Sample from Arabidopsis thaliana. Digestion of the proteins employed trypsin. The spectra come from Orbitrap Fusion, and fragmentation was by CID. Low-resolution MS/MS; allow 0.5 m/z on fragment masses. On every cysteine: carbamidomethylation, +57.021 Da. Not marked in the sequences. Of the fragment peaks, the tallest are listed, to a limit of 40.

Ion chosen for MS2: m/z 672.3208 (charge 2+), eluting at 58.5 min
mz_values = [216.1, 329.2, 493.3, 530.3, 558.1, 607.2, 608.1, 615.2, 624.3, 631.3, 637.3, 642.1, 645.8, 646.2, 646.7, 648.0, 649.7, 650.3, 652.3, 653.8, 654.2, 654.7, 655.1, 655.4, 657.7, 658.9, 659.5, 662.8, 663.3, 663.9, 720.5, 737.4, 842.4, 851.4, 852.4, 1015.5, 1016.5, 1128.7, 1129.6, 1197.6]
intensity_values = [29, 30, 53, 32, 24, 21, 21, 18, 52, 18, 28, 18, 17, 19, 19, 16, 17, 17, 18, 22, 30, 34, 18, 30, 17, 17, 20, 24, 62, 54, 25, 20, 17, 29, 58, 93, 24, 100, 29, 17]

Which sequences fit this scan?
SQLYDIMSQMK, confident, 99%

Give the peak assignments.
[(216.1, "b2"), (329.2, "b3"), (493.3, "y4"), (624.3, "y5"), (663.3, "p-H2O^2+"), (720.5, "b6"), (737.4, "y6"), (851.4, "b7"), (852.4, "y7"), (1015.5, "y8"), (1016.5, "y8 isotope"), (1128.7, "y9"), (1129.6, "y9 isotope"), (1197.6, "b10")]